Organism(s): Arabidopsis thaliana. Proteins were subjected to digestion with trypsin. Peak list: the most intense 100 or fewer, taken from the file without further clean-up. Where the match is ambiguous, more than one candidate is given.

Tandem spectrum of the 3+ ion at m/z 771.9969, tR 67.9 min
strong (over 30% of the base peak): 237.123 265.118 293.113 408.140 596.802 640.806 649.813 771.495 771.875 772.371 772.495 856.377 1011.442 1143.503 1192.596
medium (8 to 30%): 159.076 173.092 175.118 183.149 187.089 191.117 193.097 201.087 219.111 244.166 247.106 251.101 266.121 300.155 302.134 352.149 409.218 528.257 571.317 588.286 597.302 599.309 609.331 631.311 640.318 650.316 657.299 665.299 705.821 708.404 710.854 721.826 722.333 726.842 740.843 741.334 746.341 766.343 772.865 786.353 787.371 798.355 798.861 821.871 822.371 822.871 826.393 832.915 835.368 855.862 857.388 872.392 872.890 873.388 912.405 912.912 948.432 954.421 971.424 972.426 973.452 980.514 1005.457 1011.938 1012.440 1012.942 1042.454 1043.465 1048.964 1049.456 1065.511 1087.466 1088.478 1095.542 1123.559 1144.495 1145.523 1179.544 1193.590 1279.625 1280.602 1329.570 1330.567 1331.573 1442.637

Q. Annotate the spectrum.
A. y1 +R 175.12 | y4 +SHE 528.26 | y5 +E 657.30 | y7 +AQ 856.38 | y8 +D 971.42 | y9 +A 1042.45 | y10 +T 1143.50 | y11 +E(cam) 1329.57 | y11++ 665.30 | y12 +I 1442.64 | y12++ 721.83 | y13++ +E 786.35 | y14++ +A 821.87 | y15++ +T 872.39 | y17++ +DY 1011.44 | b2 +YE 293.11 | b3 +D 408.14 | a2 265.12 | internal TAE 302.13 | a2 M+1 266.12 | y12++ M+1 722.33 | y14++ M+1 822.37 | y14++ M+2 822.87 | y7 M+1 857.39 | y15++ M+1 872.89 | y15++ M+2 873.39 | y8 M+1 972.43 | y17++ M+1 1011.94 | y17++ M+2 1012.44 | y17++ M+3 1012.94 | y9 M+1 1043.47 | y11 M+1 1330.57 | y11 M+2 1331.57

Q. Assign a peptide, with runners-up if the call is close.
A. YEDYTAEIE(cam)TADAQESHER [0.90]

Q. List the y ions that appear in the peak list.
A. y1, y4, y5, y7, y8, y9, y10, y11, y12, y13, y14, y15 and y17.

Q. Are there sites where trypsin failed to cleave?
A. Missed sites: 0.

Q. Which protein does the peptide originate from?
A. Nuclear transport factor 2 (NTF2, Q9FME2), residues 71 to 89; the same sequence is also encoded elsewhere (other genes: 2).